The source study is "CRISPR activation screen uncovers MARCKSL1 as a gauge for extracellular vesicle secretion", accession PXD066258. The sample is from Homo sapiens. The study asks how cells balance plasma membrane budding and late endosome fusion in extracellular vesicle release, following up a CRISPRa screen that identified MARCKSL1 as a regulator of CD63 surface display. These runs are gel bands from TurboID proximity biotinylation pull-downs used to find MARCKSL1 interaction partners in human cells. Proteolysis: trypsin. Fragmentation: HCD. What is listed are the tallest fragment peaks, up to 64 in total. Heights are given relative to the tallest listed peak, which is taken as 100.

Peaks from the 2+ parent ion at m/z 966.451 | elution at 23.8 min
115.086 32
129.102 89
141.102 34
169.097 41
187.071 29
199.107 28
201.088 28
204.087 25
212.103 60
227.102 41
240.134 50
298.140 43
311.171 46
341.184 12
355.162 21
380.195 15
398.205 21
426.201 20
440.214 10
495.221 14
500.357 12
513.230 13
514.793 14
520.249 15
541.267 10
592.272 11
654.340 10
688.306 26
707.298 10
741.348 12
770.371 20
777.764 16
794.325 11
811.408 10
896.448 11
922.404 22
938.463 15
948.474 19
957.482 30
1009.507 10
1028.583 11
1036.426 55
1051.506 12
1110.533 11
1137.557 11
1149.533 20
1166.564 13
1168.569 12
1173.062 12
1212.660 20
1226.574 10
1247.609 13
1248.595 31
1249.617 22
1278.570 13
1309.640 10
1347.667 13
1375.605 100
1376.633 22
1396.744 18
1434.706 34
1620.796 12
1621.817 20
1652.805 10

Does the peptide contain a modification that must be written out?
The answer is no.

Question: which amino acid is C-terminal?
That is arginine (R).

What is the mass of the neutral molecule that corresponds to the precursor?
With 1.00728 as the proton mass, (m/z − 1.00728) × 2 = 1930.887 Da.

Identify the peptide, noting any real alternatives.
LLDTNPEINQSDSQDSR (99%)

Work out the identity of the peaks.
592.272 → y(5)
654.340 → b(6)
688.306 → y(12)++
707.298 → y(6)
794.325 → y(7)
922.404 → y(8)
1036.426 → y(9)
1149.533 → y(10)
1278.570 → y(11)
1375.605 → y(12)